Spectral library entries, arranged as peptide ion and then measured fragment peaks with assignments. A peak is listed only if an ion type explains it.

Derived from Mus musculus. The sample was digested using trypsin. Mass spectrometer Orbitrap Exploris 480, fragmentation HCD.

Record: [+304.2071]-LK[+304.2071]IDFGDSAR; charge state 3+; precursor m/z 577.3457
120.082[8.3%] imm F
158.093[10.3%] y1-NH3
175.120[42.0%] y1
229.131[2.6%] y2-NH3
246.158[3.0%] y2
305.216[6.5%] intact tag
316.164[4.4%] y3-NH3
320.127[2.3%] int. DFG
333.190[84.1%] y3
390.305[4.7%] a1
418.303[7.2%] b1
425.807[9.4%] b2(2+)
431.191[3.4%] y4-NH3
448.217[3.9%] y4
482.350[3.8%] b3(2+)
505.240[4.3%] y5
539.864[14.6%] b4(2+)
641.910[2.8%] b6(2+)
642.411[3.1%] b6(2+) isotope
652.309[100.0%] y6
699.422[13.9%] b7(2+)
750.309[3.0%] y7-NH3
767.337[13.0%] y7
880.422[8.0%] y8
1312.734[2.7%] y9
How sure: 99%